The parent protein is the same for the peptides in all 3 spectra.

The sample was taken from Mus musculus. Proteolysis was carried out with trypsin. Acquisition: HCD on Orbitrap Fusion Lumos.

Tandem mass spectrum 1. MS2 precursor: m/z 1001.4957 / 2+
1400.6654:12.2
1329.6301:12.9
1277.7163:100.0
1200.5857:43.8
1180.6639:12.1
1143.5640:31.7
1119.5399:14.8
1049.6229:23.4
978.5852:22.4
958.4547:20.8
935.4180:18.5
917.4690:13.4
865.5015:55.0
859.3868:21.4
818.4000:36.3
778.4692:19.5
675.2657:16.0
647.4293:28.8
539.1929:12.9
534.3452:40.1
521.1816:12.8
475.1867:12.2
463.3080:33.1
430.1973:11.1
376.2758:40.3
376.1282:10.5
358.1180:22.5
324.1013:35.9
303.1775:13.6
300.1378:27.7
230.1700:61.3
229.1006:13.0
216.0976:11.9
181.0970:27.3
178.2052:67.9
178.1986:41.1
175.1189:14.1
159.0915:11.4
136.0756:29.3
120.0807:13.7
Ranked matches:
1. YC[Carbamidomethyl]NTWPMAISMLASK[TMT6plex]	99%
Ion assignments: 376.2758 is y1, 463.3080 is y2, 534.3452 is y3, 647.4293 is y4, 778.4692 is y5, 865.5015 is y6, 978.5852 is y7, 1049.6229 is y8, 1180.6639 is y9, 1277.7163 is y10, 324.1013 is b2, 539.1929 is b4, 521.1816 is b4-H2O, 216.0976 is internal-NT, 229.1006 is internal-PM, 300.1378 is internal-PMA, 358.1180 is internal-C[Carbamidomethyl]NT-H2O, 376.1282 is internal-C[Carbamidomethyl]NT, 136.0756 is Y immonium, 159.0915 is W immonium, 230.1700 is cleaved tag

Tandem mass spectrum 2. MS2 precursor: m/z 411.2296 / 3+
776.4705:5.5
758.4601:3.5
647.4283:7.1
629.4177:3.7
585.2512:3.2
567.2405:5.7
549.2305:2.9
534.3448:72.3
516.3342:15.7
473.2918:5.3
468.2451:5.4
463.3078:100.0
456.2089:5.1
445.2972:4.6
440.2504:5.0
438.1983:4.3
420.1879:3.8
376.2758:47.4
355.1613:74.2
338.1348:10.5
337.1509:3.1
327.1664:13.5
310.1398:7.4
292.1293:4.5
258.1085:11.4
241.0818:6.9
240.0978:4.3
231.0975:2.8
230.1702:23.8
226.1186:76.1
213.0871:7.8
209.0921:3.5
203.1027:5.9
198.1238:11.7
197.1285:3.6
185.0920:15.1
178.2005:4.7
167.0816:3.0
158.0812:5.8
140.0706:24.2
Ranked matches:
1. ETPQEIASK[TMT6plex]	99%
Ion assignments: 376.2758 is y1, 463.3078 is y2, 534.3448 is y3, 647.4283 is y4, 776.4705 is y5, 231.0975 is b2, 456.2089 is b4, 585.2512 is b5, 445.2972 is y2-H2O, 516.3342 is y3-H2O, 629.4177 is y4-H2O, 758.4601 is y5-H2O, 213.0871 is b2-H2O, 310.1398 is b3-H2O, 438.1983 is b4-H2O, 567.2405 is b5-H2O, 203.1027 is a2, 198.1238 is internal-PQ-CO, 226.1186 is internal-PQ, 240.0978 is internal-QE-H2O, 258.1085 is internal-QE, 327.1664 is internal-TPQ, 337.1509 is internal-PQE-H2O, 355.1613 is internal-PQE, 468.2451 is internal-PQEI, 230.1702 is cleaved tag

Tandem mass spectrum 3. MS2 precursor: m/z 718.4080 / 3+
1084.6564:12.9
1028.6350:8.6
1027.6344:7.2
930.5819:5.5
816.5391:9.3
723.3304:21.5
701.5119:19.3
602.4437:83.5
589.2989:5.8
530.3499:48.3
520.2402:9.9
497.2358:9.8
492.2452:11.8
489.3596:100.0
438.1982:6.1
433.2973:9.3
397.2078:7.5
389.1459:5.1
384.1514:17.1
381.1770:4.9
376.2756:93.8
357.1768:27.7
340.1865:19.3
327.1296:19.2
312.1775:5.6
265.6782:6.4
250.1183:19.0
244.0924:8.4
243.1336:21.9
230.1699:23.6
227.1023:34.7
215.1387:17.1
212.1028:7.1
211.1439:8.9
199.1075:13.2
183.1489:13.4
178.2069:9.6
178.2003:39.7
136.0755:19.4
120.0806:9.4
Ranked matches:
1. LENYPIPELGPNDVLLK[TMT6plex]	99%
Ion assignments: 376.2756 is y1, 489.3596 is y2, 602.4437 is y3, 701.5119 is y4, 816.5391 is y5, 930.5819 is y6, 1027.6344 is y7, 1084.6564 is y8, 243.1336 is b2, 357.1768 is b3, 520.2402 is b4, 215.1387 is a2, 492.2452 is a4, 183.1489 is internal-PI-CO, 199.1075 is internal-PE-CO, 211.1439 is internal-PI, 212.1028 is internal-PN, 227.1023 is internal-PE, 244.0924 is internal-EN, 327.1296 is internal-PND, 340.1865 is internal-IPE, 384.1514 is internal-GPND, 397.2078 is internal-PELG, 136.0755 is Y immonium, 230.1699 is cleaved tag, 1028.6350 is y7 isotope

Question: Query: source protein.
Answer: Sorbitol dehydrogenase (Sord, Q64442).

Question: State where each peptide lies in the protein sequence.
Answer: LENYPIPELGPNDVLLK (22-38), ETPQEIASK (227-235), YCNTWPMAISMLASK (300-314).

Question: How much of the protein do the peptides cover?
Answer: 41 of 357 residues (11%).